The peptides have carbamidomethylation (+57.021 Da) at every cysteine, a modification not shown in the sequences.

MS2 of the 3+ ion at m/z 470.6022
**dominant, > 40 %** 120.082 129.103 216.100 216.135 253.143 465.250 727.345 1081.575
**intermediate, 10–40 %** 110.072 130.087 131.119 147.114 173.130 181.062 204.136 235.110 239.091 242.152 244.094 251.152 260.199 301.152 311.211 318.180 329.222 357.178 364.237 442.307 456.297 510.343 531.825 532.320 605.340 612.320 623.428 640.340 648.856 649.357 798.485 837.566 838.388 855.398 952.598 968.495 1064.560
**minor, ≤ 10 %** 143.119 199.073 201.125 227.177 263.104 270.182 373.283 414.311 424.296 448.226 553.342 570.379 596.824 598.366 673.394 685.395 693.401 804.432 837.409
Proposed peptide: SQLQ[+0.9840]DTLIHLIK (uncertain, 55%) or SQLQDTLIHLIK picked at isotope +1 (outside chance, 35%)
Protein match: mRNA-decapping enzyme 1A (DCP1A, Q9NPI6) | Organism: Homo sapiens | Observed mass: 1408.785 Da
Matched peaks (best match): 129.103 y1-18, 216.100 b2, 510.343 y4, 147.114 y1, 532.320 y9-18^2, 623.428 y5, 130.087 y1-17, 110.072 immonium H, 260.199 y2, 837.566 y7, 199.073 b2-17, 373.283 y3

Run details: Species of origin: Homo sapiens. The enzyme used for digestion was trypsin. The spectra were recorded with HCD fragmentation.